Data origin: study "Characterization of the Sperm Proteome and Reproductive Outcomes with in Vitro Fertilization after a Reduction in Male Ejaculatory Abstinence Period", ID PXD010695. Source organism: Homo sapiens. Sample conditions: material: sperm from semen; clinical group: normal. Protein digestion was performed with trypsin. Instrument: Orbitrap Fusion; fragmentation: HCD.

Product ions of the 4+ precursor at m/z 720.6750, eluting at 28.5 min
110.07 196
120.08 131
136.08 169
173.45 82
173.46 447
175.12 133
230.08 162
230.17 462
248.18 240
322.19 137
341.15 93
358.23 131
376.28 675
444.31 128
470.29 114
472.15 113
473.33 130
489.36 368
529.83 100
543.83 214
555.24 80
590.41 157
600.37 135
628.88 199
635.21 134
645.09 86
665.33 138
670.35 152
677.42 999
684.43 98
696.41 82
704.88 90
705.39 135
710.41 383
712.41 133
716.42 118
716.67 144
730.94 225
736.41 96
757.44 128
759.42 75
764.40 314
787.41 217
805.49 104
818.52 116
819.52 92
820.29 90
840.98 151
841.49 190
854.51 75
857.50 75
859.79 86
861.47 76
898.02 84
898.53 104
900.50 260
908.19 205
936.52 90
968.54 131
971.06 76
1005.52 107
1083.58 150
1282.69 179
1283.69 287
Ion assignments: immonium H 110.07; immonium F 120.08; immonium Y 136.08; y1 175.12; cleaved tag 230.17; b4²⁺ 470.29; b5²⁺ 543.83; b6²⁺ 600.37; b7²⁺ 628.88; b8²⁺ 710.41; precursor-NH3⁴⁺ 716.42; precursor-NH3⁴⁺ isotope 716.67; y10²⁺ 730.94; y12²⁺ 840.98; y12²⁺ isotope 841.49; b11-NH3²⁺ 857.50; y14²⁺ 971.06
Suggested sequence: [TMT6plex]-K[TMT6plex]HSQFIGYPITLFVEK[TMT6plex]ER (confidence 0.90)
Elemental formula: C127[13C]12H218N29[15N]3O33
Monoisotopic mass: 2878.6678 Da
Precursor mass error: +1.1 ppm
Explained intensity: 28%
Bonds covered: 6 of 17
Measured neutral mass: 2878.671 Da